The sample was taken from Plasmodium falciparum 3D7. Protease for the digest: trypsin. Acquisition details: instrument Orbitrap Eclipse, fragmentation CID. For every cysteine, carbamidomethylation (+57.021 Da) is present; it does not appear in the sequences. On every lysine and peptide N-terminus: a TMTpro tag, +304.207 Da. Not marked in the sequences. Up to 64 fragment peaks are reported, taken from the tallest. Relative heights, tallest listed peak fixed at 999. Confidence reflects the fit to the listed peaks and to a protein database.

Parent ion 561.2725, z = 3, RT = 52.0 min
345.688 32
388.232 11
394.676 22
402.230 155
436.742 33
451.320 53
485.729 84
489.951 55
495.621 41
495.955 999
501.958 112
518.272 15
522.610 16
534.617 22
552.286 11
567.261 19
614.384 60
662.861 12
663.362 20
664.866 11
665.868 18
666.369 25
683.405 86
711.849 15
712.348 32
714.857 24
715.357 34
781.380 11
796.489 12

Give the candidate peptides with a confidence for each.
* CRS[+79.9663]LS[+79.9663]YK | 99%

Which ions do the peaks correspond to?
345.688 b3-98(2+); 394.676 b3(2+); 402.230 b4-98(2+); 451.320 y1; 485.729 b5-98(2+); 567.261 b6-98(2+); 614.384 y2; 683.405 y3-98; 781.380 y3; 796.489 y4-98

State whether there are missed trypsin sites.
missed=1; after R2.